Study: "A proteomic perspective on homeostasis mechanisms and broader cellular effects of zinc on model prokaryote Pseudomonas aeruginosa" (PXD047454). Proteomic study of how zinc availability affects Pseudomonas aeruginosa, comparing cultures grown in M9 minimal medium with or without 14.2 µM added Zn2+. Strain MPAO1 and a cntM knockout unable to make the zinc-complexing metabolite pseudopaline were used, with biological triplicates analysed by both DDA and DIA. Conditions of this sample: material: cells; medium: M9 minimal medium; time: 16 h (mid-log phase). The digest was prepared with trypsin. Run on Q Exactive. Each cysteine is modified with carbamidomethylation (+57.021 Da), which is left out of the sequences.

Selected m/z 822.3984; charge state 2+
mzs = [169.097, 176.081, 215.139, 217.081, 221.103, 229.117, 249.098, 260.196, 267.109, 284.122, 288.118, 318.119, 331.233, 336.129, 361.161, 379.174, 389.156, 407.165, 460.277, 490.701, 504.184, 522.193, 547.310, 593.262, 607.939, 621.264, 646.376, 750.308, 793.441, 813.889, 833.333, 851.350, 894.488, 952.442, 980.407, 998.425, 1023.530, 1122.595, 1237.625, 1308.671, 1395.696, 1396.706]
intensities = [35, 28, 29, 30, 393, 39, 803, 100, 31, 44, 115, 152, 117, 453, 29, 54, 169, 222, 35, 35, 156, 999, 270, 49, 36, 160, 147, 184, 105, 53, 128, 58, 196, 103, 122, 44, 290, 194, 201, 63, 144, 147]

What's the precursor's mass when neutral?
It comes to 1642.782 Da, via (m/z − 1.00728) × 2.

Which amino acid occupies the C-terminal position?
Lysine, i.e. K.

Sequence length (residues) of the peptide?
Length: 15 residues.

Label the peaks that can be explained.
b5 522.193; b2 249.098; b3 336.129; a2 221.103; y9 1023.530; y5 547.310; b4 407.165; y11 1237.625; y8 894.488; y10 1122.595; b7 750.308; b4-H2O 389.156; b6 621.264; b5-H2O 504.184; b3-H2O 318.119; y6 646.376; y13 M+1 1396.706; y13 1395.696; b8-H2O 833.333; b9-H2O 980.407; y3 331.233; int. SEA 288.118; y7 793.441; y2 260.196; y12 1308.671; b8 851.350; a4 379.174; precursor-NH3++ 813.889; a6 593.262; b9 998.425; int. VE 229.117; b9-H2O++ 490.701; y4 460.277; int. SE 217.081

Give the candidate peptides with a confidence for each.
[Gln->pyro-Glu]-QHSADVETFVSEAIK
How sure: almost certain, 99%

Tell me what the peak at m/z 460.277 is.
m/z 460.277: y4, the last 4 residues (EAIK), charge 1+.

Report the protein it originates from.
Inactive transglutaminase fused to 7 transmembrane helices (PA1767, Q9I2X2), residues 155 to 169.

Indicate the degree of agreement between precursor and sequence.
The calculated m/z is 822.3992, so the error is -1.0 ppm.

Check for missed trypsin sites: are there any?
Zero.